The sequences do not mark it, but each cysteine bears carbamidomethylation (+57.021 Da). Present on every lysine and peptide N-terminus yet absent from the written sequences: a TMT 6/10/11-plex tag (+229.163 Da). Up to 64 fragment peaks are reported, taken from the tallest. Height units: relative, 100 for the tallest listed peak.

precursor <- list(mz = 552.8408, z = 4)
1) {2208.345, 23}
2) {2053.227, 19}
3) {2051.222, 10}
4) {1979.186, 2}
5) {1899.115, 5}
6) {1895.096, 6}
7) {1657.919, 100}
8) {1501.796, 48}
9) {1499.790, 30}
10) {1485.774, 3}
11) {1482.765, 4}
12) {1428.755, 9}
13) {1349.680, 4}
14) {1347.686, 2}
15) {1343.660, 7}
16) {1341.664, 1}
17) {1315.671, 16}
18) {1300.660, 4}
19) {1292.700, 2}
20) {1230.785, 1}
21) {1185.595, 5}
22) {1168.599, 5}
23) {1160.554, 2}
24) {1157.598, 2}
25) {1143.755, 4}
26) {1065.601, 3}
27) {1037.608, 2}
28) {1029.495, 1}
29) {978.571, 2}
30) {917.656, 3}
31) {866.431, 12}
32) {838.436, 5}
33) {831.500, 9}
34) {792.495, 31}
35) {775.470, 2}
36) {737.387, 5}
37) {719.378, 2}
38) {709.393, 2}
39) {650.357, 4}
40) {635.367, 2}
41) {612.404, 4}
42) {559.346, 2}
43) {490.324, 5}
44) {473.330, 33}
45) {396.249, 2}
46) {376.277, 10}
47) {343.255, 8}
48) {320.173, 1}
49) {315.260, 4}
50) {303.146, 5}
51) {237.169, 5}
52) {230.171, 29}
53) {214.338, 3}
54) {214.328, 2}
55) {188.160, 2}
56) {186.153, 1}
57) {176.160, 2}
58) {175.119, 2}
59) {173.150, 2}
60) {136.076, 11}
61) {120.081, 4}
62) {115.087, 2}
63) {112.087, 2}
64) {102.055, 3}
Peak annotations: {"230.171": "whole tag", "2208.345": "precursor", "376.277": "y1", "831.500": "b3", "1143.755": "y6", "120.081": "imm. F", "102.055": "imm. E", "1065.601": "b5", "917.656": "y4", "978.571": "b4", "1037.608": "a5", "1230.785": "y7"}
Candidates:
1. EKDFSPEALKK - 90%
Calculated mass: 2207.3337 Da; Matched intensity: 17%; Bond coverage: 5 of 10; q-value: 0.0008; Protein's organism: Homo sapiens; Measured neutral mass: 2207.334 Da

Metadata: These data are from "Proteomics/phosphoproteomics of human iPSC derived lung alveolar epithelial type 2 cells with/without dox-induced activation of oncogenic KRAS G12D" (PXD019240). Organism(s): Homo sapiens. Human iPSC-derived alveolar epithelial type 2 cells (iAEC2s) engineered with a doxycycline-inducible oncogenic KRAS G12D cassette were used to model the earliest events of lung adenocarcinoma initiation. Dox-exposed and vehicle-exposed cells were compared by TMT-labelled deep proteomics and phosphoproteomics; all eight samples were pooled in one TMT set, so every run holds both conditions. Conditions of this sample: strain: iPSC line with NKX2-1 GFP and SFTPC tdTomato reporters; material: iPSC-derived alveolar epithelial type 2 cells; genotype: doxycycline-inducible KRAS G12D in AAVS1; extract: whole proteome; tmt mix: doxycycline vs vehicle. Enzyme: trypsin. The instrument used was Q Exactive HF-X. These are deconvoluted peaks, so an ion of higher charge, the precursor included, can appear at its 1+ m/z.